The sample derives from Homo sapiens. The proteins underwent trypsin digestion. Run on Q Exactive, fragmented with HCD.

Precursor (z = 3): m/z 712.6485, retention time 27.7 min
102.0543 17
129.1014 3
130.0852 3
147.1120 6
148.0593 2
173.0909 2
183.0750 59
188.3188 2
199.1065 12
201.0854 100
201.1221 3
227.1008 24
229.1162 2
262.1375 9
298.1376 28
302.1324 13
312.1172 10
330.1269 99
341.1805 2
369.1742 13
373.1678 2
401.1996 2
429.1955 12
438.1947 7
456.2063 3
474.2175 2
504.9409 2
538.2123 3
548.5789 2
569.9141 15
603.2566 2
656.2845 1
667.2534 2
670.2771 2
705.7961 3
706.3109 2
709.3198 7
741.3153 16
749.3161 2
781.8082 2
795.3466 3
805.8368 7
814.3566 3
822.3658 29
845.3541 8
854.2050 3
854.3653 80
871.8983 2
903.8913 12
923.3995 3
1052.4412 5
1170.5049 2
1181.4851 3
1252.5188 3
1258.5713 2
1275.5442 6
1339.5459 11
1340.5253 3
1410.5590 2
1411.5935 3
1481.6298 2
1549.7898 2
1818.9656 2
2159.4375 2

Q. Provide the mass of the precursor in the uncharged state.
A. By the relation M = (m/z − 1.00728) × 3, M is 2134.924 Da.

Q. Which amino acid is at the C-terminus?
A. Residue: lysine (K).

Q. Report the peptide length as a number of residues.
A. The peptide has 19 residues.

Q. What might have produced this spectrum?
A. [Acetyl]-SAEVPEAASAEEQKEM[Oxidation]EDK (very strong)

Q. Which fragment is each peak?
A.
* 102.05 = a1
* 129.10 = y1-H2O
* 130.09 = y1-NH3
* 147.11 = y1
* 173.09 = a2
* 183.08 = b2-H2O
* 199.11 = internal-PE-CO
* 201.09 = b2
* 201.12 = internal-EV-CO
* 227.10 = internal-PE
* 229.12 = internal-EV
* 262.14 = y2
* 298.14 = internal-PEA
* 302.13 = a3
* 312.12 = b3-H2O
* 330.13 = b3
* 369.17 = internal-PEAA
* 373.17 = y3-H2O
* 401.20 = a4
* 429.20 = b4
* 456.21 = internal-PEAAS
* 474.22 = y4-CH4SO
* 538.21 = y4
* 603.26 = y5-CH4SO
* 667.25 = y5
* 670.28 = y11²⁺
* 705.80 = y12²⁺
* 709.32 = y13-CH4SO²⁺
* 741.32 = y13²⁺
* 795.35 = y6
* 805.84 = y14²⁺
* 822.37 = y15-CH4SO²⁺
* 845.35 = y15-H2O²⁺
* 854.37 = y15²⁺
* 871.90 = y16-CH4SO²⁺
* 903.89 = y16²⁺
* 923.40 = y7
* 1052.44 = y8
* 1181.49 = y9
* 1252.52 = y10
* 1339.55 = y11
* 1481.63 = y13

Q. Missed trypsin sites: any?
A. 1, located after K14.

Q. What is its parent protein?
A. cAMP-regulated phosphoprotein 19 (ARPP19, P56211), residues 2 to 20.